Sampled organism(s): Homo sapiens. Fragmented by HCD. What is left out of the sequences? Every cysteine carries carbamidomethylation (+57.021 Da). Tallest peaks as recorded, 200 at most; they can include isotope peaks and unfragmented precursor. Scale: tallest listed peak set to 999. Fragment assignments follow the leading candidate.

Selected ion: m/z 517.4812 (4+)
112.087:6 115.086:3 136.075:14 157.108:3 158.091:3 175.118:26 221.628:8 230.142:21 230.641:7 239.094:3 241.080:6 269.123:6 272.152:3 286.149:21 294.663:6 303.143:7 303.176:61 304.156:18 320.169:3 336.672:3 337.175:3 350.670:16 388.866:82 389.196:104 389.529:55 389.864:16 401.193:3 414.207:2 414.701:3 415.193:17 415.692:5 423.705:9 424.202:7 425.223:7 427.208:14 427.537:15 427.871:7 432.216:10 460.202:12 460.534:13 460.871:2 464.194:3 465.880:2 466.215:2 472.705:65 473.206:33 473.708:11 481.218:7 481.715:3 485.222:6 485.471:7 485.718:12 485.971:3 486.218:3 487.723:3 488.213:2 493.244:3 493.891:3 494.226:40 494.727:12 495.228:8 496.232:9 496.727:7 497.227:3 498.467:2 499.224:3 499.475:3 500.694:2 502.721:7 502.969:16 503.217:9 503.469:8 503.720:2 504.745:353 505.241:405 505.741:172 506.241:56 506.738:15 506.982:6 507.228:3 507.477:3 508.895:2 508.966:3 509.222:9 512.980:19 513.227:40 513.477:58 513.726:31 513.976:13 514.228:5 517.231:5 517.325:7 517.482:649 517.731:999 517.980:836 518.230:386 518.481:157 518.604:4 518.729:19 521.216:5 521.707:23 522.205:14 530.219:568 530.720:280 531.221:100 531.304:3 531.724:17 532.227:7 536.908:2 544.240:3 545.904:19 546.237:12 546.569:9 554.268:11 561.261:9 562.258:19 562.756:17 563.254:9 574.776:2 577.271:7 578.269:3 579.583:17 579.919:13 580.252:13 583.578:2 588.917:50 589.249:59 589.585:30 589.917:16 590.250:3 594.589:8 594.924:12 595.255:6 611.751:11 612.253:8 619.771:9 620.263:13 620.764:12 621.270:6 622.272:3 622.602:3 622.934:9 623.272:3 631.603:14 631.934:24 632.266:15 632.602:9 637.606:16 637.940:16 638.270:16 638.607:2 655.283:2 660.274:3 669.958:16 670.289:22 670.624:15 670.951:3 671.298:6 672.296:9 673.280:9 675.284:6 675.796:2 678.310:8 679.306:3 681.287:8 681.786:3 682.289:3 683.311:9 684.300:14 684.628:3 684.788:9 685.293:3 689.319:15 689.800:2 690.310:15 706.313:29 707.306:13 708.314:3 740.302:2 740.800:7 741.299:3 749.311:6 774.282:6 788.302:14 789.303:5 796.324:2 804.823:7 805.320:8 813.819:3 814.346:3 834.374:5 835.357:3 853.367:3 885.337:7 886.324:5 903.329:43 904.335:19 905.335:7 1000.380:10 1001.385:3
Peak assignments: 175.118 y1; 303.176 y2; 432.216 y3; 561.261 y4; 689.319 y5; 504.745 y7 2+; 562.258 y8 2+; 619.771 y9 2+; 594.589 y13 3+; 637.606 y14 3+; 286.149 b2; 221.628 b3 2+; 350.670 b5 2+; 415.193 b6 2+; 472.705 b7 2+; 530.219 b8 2+; 611.751 b9 2+; 689.800 b10 2+; 460.202 b10 3+; 545.904 b12 3+; 588.917 b13 3+; 631.603 b14 3+; 157.108 y1-H2O; 158.091 y1-NH3; 414.207 y3-H2O; 672.296 y5-NH3; 414.701 y6-NH3 2+; 496.232 y7-NH3 2+; 675.284 y10-H2O 2+; 740.302 y11-NH3 2+; 804.823 y12-NH3 2+; 269.123 b2-NH3; 425.223 b3-NH3; 554.268 b4-NH3; 683.311 b5-NH3; 464.194 b7-NH3 2+; 521.216 b8-H2O 2+; 521.707 b8-NH3 2+; 681.287 b10-NH3 2+; 512.980 precursor-H2O 4+; 513.227 precursor-NH3 4+; 517.482 precursor 4+; 320.169 int. YR; 563.254 int. DYRQ; 577.271 int. YRQE; 112.087 imm R-NH3; 136.075 imm Y; 415.692 b6 2+ 13C; 460.534 b10 3+ 13C; 460.871 b10 3+ 13C2; 473.206 b7 2+ 13C; 473.708 b7 2+ 13C2; 513.477 precursor-NH3 4+ 13C; 513.726 precursor-NH3 4+ 13C2; 513.976 precursor-NH3 4+ 13C3; 517.731 precursor 4+ 13C; 517.980 precursor 4+ 13C2; 518.230 precursor 4+ 13C3; 522.205 b8-NH3 2+ 13C; 530.720 b8 2+ 13C; 531.221 b8 2+ 13C2; 531.724 b8 2+ 13C3; 546.237 b12 3+ 13C; 546.569 b12 3+ 13C2; 562.756 y8 2+ 13C; 589.249 b13 3+ 13C; 589.585 b13 3+ 13C2; 589.917 b13 3+ 13C3; 594.924 y13 3+ 13C; 595.255 y13 3+ 13C2; 612.253 b9 2+ 13C; 631.934 b14 3+ 13C; 632.266 b14 3+ 13C2; 632.602 b14 3+ 13C3; 637.940 y14 3+ 13C; 638.270 y14 3+ 13C2; 638.607 y14 3+ 13C3; 681.786 b10-NH3 2+ 13C; 682.289 b10-NH3 2+ 13C2; 805.320 y12-NH3 2+ 13C
Top candidate: REREEEDDYRQEEQR
Reliability: 0.99
Chemical formula: C81H127N29O35; Mass error: -4.5 ppm; From protein: Cell surface A33 antigen (GPA33, Q99795); Protein positions: 293-307; Protein's organism: Homo sapiens; Precursor neutral mass: 2065.896 Da; Order not fixed by the main ion series: none